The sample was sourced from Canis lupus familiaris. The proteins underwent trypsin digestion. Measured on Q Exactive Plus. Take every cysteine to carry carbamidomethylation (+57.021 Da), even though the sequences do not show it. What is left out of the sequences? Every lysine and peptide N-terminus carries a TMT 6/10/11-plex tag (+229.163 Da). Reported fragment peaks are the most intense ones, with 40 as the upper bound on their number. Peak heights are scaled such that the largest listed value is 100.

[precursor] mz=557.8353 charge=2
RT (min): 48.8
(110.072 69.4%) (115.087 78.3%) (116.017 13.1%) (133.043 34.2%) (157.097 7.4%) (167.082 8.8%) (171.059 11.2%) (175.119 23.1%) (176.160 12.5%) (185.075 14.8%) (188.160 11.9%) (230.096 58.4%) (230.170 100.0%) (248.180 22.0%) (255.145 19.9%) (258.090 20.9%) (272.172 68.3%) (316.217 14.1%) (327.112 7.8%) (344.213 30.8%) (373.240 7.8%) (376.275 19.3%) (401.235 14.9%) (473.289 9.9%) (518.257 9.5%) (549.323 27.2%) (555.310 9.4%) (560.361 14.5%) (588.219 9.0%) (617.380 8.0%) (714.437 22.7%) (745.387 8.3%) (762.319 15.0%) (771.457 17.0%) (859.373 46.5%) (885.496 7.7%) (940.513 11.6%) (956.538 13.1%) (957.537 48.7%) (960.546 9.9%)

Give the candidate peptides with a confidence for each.
NGPGPSK 98%

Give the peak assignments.
y1 376.275; y3 560.361; y4 617.380; y5 714.437; y6 771.457; b1 344.213; b2 401.235; b4 555.310; a1 316.217; a2 373.240; p-NH3(2+) 549.323; whole tag 230.170

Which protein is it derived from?
Fibronectin (FN1, Q28275), residues 1619 to 1625 (not unique: other genes encoding it, 2).

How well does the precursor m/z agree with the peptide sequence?
The m/z calculates to 557.8347, so the error is +1.1 ppm.

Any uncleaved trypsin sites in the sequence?
The peptide contains none.